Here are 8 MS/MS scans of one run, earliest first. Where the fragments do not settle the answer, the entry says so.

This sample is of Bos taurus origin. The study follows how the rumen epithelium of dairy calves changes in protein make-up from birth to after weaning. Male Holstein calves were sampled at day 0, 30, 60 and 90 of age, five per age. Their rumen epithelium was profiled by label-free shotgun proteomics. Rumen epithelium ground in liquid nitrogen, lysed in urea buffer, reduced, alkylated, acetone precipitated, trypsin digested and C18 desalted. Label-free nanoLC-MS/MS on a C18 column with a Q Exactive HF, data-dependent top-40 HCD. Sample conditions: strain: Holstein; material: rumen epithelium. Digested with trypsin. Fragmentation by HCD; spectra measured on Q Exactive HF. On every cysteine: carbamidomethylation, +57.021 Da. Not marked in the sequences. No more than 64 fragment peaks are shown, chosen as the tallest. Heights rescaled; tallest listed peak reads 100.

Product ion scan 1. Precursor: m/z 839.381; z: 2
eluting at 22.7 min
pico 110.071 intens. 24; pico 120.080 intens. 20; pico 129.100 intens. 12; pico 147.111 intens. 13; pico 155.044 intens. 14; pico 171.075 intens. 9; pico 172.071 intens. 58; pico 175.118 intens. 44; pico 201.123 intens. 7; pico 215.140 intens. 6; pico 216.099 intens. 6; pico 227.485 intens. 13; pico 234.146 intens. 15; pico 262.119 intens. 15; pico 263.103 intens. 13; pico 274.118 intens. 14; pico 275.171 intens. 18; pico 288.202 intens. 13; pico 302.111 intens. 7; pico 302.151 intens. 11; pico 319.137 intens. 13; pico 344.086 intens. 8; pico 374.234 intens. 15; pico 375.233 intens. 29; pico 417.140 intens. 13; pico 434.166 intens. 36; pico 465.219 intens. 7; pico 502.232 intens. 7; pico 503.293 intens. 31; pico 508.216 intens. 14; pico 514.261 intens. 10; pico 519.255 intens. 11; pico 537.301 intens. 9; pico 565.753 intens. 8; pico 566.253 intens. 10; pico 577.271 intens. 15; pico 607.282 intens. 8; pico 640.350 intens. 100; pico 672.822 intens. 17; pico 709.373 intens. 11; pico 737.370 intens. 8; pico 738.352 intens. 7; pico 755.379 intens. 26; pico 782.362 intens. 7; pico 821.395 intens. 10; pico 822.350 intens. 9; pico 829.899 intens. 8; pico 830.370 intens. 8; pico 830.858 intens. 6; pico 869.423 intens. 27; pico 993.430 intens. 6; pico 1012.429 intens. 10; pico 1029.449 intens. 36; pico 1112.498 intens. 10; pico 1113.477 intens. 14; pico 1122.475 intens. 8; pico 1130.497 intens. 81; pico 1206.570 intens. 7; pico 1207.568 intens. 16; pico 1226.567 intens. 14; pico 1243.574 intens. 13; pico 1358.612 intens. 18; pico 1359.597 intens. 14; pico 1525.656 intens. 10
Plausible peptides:
  GNFDITCNN[Deamidated]HQSIR as its M+1 isotope | strong, 90%
Peak annotations:
110.071	imm(H)
120.080	imm(F)
155.044	b2-NH3
172.071	b2
175.118	y1
201.123	SI internal
215.140	IT internal
216.099	QS internal
262.119	NF internal
263.103	FD internal
288.202	y2
302.111	b3-NH3
319.137	b3
375.233	y3
417.140	b4-NH3
434.166	b4
503.293	y4
565.753	y9^2
566.253	y9^2 isotope
640.350	y5
737.370	y6-H2O
738.352	y6-NH3
755.379	y6
869.423	y7
1012.429	y8-NH3
1029.449	y8
1113.477	y9-NH3
1130.497	y9
1243.574	y10
1358.612	y11

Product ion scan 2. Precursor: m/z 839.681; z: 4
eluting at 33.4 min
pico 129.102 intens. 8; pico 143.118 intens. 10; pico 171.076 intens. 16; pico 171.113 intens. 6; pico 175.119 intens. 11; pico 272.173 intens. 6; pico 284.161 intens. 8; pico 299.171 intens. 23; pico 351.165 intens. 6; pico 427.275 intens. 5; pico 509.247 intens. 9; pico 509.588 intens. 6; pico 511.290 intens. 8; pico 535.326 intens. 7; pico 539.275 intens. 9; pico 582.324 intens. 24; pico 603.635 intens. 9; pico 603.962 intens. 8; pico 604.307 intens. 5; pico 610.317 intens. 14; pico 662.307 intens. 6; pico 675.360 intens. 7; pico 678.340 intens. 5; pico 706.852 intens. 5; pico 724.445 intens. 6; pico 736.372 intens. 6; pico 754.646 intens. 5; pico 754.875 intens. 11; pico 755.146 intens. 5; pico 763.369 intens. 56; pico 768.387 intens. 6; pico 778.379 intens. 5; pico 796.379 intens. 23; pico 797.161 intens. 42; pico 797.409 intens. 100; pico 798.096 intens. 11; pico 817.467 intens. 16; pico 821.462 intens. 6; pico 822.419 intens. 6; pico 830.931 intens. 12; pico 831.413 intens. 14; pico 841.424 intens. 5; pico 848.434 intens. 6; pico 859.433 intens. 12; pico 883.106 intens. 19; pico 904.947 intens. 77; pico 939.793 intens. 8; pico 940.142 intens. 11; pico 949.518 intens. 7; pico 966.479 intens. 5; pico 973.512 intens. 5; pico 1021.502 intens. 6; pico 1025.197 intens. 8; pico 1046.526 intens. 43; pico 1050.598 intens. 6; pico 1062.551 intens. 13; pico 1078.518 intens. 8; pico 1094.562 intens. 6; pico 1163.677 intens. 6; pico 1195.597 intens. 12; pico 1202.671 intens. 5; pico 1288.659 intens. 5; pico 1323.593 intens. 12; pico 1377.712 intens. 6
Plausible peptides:
  GLP[Oxidation]GPTGLAGEP[Oxidation]GKP[Oxidation]GIP[Oxidation]GLP[Oxidation]GPAGSVGEAGRP[Oxidation]GER | very weak, 35%
  none of these | moderate, 65%
Peak annotations:
143.118	a2
171.076	P[Oxidation]G internal
171.113	b2
175.119	y1
284.161	b3
299.171	P[Oxidation]GK internal
509.247	y16^3
511.290	a6
539.275	b6
582.324	P[Oxidation]GKP[Oxidation]GI internal
603.635	y19^3
678.340	y14^2
706.852	y15^2
763.369	y16^2
797.409	y25^3
822.419	b18-NH3^2
830.931	b18^2
848.434	y18^2
859.433	b19^2
883.106	y28^3
904.947	y19^2
939.793	y30^3
966.479	b11
1046.526	y22^2
1062.551	y34^3
1195.597	y25^2
1288.659	y27^2
1377.712	b15

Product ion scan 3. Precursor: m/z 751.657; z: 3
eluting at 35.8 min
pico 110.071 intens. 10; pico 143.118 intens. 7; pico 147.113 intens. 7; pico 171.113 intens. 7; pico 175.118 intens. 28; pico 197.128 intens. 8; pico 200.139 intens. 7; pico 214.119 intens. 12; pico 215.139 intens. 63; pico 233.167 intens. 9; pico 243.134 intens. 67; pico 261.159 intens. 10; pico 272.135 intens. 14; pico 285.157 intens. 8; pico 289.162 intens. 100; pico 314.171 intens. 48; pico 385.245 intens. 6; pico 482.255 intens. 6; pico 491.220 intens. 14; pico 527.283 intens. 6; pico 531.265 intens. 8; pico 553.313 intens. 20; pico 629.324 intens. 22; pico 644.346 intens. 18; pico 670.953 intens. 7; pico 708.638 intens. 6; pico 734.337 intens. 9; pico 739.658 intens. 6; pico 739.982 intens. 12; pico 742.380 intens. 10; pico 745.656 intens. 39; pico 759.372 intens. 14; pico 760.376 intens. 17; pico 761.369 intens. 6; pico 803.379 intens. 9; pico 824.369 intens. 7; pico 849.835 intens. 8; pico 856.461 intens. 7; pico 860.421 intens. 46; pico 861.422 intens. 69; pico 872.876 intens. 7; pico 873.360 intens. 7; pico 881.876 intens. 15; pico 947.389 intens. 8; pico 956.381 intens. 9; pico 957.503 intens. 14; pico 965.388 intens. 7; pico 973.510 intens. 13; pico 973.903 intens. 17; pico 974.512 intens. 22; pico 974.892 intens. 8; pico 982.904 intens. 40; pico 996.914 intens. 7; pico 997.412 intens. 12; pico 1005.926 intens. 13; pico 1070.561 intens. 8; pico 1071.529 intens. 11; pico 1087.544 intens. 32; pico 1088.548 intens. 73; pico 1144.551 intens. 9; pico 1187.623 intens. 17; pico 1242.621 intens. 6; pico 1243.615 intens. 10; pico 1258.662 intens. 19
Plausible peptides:
  EIVNVGHSFHVNFEDSDNR, carrying a calcium ion in place of two protons (+37.947 Da) at an undetermined site | weak, 40%
  none of these | weak, 60%
Peak annotations:
110.071	imm(H)
175.118	y1
214.119	VN internal
215.139	a2
243.134	b2
272.135	y2-NH3
289.162	y2
491.220	y4
670.953	y17^3
745.656	precursor-H2O^3
824.369	b14^2
849.835	y14^2
872.876	b15-H2O^2
873.360	b15-NH3^2
881.876	b15^2
947.389	y16-H2O^2
956.381	y16^2
973.903	b17-H2O^2
982.904	b17^2
996.914	y17-H2O^2
997.412	y17-NH3^2
1005.926	y17^2

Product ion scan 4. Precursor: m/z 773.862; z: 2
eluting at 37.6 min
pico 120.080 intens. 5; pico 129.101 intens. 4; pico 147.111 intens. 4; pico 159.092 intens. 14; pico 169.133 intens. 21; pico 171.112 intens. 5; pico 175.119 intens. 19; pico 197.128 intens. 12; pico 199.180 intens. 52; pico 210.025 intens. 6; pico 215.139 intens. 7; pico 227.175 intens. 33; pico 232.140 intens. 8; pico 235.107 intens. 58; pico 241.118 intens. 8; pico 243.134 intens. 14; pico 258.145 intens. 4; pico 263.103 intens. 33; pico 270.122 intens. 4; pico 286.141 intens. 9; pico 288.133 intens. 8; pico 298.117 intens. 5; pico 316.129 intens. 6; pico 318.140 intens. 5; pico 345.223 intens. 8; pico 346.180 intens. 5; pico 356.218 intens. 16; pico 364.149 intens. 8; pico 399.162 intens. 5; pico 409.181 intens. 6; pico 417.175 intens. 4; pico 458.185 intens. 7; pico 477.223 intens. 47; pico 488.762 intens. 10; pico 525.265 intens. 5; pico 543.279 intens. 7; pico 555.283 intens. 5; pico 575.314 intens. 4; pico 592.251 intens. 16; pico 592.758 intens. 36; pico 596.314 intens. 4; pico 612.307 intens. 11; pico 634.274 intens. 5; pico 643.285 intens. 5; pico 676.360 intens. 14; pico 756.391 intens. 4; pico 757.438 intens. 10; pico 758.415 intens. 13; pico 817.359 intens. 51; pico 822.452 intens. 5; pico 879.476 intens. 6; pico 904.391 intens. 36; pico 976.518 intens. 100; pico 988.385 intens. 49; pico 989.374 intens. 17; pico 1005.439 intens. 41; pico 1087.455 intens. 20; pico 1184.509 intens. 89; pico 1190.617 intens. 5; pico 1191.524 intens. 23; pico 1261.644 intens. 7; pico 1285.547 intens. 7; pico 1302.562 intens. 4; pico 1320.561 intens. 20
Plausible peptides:
  LIEWTSPQN[Deamidated]MGNR | very strong, 98%
Peak annotations:
159.092	imm(W)
175.119	y1
199.180	a2
215.139	IE-CO internal
227.175	b2
243.134	IE internal
270.122	WT-H2O internal
286.141	TSP internal
288.133	WT internal
298.117	EW-H2O internal
316.129	EW internal
346.180	y3
356.218	b3
399.162	EWT-H2O internal
409.181	y7^2
417.175	EWT internal
477.223	y4
592.251	y5
817.359	y7
904.391	y8
1005.439	y9
1191.524	y10
1302.562	y11-H2O
1320.561	y11

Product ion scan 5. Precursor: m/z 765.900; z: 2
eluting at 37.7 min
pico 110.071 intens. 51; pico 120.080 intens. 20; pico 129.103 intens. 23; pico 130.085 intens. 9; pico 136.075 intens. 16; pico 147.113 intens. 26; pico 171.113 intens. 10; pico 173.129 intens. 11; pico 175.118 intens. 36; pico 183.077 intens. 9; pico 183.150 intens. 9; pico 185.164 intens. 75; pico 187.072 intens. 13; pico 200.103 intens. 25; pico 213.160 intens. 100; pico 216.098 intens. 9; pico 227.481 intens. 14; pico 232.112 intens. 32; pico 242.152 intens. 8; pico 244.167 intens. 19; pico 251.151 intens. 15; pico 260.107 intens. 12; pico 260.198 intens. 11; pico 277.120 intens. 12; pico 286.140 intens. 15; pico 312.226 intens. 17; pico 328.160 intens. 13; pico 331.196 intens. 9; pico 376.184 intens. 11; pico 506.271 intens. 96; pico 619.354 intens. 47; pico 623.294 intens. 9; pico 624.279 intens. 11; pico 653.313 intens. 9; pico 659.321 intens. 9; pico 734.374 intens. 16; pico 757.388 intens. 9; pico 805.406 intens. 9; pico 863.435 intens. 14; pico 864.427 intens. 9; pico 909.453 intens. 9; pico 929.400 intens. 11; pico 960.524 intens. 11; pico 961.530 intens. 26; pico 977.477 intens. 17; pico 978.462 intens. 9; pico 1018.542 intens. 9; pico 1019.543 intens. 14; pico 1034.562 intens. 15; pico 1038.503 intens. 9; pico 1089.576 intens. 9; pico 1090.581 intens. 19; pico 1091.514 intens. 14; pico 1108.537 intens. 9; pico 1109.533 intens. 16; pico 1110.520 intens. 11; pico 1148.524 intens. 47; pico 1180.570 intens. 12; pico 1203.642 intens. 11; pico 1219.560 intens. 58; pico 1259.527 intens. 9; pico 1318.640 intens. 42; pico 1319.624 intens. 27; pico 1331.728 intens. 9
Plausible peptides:
  IVVAGNNEDIPFSR | very strong, 99%
Peak annotations:
120.080	imm(F)
171.113	VA internal
175.118	y1
185.164	a2
213.160	b2
312.226	b3
506.271	y4
619.354	y5
734.374	y6
757.388	precursor-NH3^2
863.435	y7
977.477	y8
1091.514	y9
1148.524	y10
1219.560	y11
1318.640	y12

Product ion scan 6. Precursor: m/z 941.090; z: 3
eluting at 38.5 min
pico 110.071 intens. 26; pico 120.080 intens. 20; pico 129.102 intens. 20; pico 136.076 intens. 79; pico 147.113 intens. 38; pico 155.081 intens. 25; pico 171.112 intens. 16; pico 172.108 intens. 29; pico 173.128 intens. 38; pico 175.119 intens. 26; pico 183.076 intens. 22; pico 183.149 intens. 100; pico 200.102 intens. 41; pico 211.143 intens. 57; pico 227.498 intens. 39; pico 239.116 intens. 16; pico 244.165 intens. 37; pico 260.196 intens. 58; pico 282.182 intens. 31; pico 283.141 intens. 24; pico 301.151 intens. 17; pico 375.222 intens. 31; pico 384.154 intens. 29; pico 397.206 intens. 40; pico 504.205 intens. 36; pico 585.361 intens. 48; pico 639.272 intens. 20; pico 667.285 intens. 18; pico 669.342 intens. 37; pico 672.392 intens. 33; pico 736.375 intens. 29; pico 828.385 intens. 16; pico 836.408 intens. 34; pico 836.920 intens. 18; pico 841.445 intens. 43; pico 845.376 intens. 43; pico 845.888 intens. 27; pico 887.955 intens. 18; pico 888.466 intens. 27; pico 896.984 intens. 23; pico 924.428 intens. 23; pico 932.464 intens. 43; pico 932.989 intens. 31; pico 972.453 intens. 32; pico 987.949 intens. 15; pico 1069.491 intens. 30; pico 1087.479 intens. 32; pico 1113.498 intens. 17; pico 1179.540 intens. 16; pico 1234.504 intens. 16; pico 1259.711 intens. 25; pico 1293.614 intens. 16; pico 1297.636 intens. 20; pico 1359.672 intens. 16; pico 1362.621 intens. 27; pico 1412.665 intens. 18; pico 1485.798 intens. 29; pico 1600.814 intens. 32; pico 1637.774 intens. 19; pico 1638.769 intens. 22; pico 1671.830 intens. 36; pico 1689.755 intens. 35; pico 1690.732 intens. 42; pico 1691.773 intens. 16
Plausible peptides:
  QATYGYYLGN[Deamidated]PTEFQDTSDHHTFK | weak, 50%
  QATYGYYLGNPTEFQDTSDHHTFK as its M+1 isotope | very weak, 35%
  none of these | very weak, 15%
The extra dalton could be deamidation or an isotope peak.
Peak annotations (best match):
110.071	imm(H)
120.080	imm(F)
129.102	y1-H2O
136.076	imm(Y)
147.113	y1
172.108	a2
183.076	b2-NH3
200.102	b2
283.141	b3-H2O
301.151	b3
384.154	YGY internal
504.205	b5-NH3
667.285	b6-NH3
669.342	y5
845.376	y14^2
972.453	y8
987.949	y17^2
1069.491	y18^2
1087.479	y9
1179.540	y20^2
1362.621	y11
1689.755	y14

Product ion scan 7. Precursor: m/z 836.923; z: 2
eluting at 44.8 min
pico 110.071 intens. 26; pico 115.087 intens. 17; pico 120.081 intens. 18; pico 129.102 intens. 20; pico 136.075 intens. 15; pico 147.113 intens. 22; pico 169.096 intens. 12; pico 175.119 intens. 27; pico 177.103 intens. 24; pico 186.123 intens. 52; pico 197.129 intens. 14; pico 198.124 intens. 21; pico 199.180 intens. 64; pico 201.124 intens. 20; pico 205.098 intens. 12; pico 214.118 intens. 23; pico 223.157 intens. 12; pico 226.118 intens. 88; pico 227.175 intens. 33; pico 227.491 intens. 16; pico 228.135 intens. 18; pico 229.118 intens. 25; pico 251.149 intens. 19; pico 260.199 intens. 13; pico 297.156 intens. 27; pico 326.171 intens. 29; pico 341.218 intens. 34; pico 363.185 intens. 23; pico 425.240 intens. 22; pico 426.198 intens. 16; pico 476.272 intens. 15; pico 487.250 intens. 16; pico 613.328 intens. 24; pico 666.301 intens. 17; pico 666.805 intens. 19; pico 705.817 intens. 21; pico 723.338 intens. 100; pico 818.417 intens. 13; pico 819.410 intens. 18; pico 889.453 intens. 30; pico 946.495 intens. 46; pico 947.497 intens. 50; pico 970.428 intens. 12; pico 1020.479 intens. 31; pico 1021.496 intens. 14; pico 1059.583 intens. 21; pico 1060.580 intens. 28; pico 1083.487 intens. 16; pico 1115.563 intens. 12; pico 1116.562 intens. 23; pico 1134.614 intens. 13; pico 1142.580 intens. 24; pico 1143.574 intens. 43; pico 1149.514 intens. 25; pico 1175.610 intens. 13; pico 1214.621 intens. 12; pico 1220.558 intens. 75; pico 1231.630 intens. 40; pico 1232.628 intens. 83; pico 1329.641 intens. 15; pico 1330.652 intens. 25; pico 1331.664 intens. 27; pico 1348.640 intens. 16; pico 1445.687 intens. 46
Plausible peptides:
  LLPQAEMFEHLSEK as its M+1 isotope | very strong, 99%
Peak annotations:
110.071	imm(H)
120.081	imm(F)
129.102	y1-H2O
147.113	y1
199.180	a2
227.175	b2
297.156	PQA internal
363.185	y3
426.198	PQAE internal
476.272	y4
613.328	y5
666.301	y11-NH3^2
666.805	y11-NH3^2 isotope
723.338	y12^2
889.453	y7
1020.479	y8
1149.514	y9
1220.558	y10
1348.640	y11
1445.687	y12

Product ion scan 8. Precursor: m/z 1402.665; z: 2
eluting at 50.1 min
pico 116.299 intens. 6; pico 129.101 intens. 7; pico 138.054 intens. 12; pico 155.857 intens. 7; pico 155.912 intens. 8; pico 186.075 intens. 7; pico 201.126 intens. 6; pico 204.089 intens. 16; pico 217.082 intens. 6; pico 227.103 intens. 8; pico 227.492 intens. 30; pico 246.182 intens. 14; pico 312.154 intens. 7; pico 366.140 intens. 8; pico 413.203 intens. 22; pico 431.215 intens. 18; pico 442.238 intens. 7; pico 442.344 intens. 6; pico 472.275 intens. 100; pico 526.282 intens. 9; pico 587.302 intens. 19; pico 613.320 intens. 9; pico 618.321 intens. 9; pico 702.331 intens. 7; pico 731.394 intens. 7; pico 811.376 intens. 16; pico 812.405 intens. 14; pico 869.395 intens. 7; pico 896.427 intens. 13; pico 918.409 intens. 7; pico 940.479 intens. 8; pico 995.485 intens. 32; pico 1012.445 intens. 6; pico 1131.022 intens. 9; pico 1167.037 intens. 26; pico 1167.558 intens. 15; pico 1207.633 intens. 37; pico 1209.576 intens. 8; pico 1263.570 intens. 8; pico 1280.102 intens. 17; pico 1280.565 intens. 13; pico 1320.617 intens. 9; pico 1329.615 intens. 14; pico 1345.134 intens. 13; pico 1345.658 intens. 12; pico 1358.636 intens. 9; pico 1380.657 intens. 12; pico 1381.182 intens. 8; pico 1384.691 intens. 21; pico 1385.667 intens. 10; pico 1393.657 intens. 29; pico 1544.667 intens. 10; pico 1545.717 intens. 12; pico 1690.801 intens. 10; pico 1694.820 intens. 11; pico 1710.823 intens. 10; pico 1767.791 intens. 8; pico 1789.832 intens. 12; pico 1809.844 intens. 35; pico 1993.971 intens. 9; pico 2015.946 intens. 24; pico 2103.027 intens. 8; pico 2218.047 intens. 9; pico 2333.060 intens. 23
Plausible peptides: no reliable match